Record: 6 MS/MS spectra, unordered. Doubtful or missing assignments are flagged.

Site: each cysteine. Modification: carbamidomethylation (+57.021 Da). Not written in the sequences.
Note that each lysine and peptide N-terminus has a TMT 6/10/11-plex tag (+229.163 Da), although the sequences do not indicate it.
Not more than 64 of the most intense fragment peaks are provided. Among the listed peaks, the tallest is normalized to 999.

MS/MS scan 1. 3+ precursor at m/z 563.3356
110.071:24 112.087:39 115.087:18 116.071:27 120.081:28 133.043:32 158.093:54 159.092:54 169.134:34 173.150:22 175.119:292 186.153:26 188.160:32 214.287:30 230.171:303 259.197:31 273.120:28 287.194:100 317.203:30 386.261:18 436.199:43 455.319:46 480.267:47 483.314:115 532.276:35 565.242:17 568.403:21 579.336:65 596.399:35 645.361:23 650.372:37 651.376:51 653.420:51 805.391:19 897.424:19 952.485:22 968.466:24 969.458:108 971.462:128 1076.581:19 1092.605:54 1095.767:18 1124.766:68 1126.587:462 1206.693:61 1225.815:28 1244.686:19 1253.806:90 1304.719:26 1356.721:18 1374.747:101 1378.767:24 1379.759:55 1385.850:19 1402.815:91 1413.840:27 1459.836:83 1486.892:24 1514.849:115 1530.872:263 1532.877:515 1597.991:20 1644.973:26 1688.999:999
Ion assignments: no ion series assigned
Best match: unidentified

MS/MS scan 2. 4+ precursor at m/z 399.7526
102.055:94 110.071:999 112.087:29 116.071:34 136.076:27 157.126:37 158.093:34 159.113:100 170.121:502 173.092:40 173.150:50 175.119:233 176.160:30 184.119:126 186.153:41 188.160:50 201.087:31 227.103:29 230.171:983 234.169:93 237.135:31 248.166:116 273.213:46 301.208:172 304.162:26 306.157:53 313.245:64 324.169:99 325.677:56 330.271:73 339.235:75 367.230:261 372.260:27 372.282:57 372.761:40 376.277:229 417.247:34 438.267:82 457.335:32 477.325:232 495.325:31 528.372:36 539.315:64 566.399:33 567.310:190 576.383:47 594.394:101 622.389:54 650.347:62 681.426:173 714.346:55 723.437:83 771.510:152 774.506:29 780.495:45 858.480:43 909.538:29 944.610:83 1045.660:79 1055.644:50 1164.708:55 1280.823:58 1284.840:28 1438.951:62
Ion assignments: 376.277 y1; 301.208 b1; 438.267 b2; 539.315 b3; 273.213 a1; 110.071 imm(H); 230.171 cleaved tag
Best match: AHTLGSPLTLK
ID confidence: 55%

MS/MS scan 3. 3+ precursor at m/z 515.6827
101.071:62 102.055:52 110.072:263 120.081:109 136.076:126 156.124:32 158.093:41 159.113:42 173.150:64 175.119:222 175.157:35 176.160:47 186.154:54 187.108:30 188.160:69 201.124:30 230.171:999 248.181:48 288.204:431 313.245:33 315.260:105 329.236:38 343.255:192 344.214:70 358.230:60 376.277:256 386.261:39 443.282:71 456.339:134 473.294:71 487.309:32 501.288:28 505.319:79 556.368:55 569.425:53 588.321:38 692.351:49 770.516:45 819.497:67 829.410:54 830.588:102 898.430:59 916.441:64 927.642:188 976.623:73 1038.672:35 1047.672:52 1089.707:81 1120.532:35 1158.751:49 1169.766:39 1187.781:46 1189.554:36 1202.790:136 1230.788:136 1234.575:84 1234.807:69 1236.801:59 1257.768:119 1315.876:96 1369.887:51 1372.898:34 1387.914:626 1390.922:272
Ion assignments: 376.277 y1; 505.319 y2; 976.623 y4; 1089.707 y5; 1202.790 y6; 343.255 b1; 456.339 b2; 569.425 b3; 1169.766 b6; 487.309 y2-H2O; 315.260 a1; 102.055 imm(E); 230.171 cleaved tag
Best match: LLINKEK
ID confidence: 80%

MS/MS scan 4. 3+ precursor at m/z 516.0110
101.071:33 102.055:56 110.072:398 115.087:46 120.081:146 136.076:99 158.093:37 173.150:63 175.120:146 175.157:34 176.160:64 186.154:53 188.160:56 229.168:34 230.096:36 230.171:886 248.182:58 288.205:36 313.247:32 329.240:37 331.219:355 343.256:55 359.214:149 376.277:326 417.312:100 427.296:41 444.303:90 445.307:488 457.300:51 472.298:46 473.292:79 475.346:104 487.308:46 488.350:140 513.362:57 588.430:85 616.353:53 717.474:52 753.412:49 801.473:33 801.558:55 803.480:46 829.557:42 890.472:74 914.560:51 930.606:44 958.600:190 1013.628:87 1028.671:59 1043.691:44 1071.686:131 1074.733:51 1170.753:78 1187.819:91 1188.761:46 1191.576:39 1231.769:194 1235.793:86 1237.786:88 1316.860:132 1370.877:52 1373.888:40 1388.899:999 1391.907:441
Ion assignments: 376.277 y1; 475.346 y2; 588.430 y3; 717.474 y4; 1074.733 y5; 1187.819 y6; 359.214 b1; 472.298 b2; 829.557 b3; 958.600 b4; 1071.686 b5; 1170.753 b6; 331.219 a1; 444.303 a2; 801.558 a3; 930.606 a4; 1043.691 a5; 102.055 imm(E); 230.171 cleaved tag
Best match: EIKEIVK
ID confidence: 85%
Not ruled out: ELKELVK 10%
The sequence fits with Ile and with Leu.
Molecular formula: C63[13C]12H131N12[15N]3O18
Monoisotopic mass: 1545.0110 Da
Bond coverage: 6 of 6

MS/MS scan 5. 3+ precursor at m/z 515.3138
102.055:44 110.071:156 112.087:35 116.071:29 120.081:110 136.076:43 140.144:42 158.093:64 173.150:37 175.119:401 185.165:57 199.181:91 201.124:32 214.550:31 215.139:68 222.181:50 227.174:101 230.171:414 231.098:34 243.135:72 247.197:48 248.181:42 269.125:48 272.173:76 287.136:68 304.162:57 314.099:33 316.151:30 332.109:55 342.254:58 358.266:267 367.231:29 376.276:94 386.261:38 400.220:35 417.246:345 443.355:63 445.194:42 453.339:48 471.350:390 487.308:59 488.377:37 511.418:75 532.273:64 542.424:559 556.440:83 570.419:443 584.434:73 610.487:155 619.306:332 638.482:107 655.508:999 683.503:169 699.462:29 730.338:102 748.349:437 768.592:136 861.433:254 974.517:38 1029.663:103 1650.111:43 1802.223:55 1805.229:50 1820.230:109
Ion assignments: no ion series assigned
Best match: unidentified

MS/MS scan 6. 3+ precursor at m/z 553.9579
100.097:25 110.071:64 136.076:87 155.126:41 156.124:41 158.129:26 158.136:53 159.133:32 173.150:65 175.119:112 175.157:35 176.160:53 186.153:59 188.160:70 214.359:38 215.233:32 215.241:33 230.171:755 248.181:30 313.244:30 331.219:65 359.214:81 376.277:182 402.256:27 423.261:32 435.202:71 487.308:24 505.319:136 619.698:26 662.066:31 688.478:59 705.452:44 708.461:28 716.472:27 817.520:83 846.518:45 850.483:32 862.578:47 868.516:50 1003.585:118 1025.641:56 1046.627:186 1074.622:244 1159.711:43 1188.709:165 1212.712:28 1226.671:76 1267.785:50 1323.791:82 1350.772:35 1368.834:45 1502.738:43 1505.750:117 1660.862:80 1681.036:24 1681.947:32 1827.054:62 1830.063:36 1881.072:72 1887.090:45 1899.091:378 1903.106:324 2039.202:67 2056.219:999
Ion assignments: 175.119 y1; 435.202 y3; 331.219 b1; 402.256 b2; 136.076 imm(Y); 230.171 cleaved tag
Best match: TAYGMKDMER
ID confidence: 40%

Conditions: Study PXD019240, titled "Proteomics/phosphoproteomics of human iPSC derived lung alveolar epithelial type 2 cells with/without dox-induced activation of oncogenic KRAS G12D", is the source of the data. The sample originates from Homo sapiens. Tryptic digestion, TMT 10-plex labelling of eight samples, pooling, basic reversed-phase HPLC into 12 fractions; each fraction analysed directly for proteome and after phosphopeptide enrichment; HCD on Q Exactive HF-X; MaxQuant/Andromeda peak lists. The protease used was trypsin. Measured on Q Exactive HF-X. The peak lists were processed by MaxQuant, which moves fragments of known charge to their 1+ m/z.